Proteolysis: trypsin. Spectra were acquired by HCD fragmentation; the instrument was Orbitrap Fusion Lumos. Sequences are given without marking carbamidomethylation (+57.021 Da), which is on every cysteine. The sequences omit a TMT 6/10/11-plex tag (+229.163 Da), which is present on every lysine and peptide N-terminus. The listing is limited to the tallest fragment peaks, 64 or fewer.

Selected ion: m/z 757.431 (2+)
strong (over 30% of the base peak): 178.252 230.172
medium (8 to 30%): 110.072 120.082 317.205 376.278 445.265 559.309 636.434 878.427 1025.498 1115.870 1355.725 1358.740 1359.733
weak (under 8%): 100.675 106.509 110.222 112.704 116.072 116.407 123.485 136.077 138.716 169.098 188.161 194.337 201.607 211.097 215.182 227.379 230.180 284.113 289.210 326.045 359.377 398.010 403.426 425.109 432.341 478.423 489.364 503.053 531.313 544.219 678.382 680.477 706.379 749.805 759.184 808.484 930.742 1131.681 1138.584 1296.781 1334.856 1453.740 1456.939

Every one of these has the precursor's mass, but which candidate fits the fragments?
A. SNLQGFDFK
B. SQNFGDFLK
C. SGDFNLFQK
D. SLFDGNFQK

B (SQNFGDFLK). Count the b and y ions that match: 3 for A, 11 for B, 3 for C and 3 for D.

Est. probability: 99%
Fragment ions:
376.278 → y1
489.364 → y2
636.434 → y3
808.484 → y5
317.205 → b1
445.265 → b2
559.309 → b3
706.379 → b4
878.427 → b6
1025.498 → b7
1138.584 → b8
289.210 → a1
531.313 → a3
678.382 → a4
120.082 → imm(F)
230.172 → cleaved tag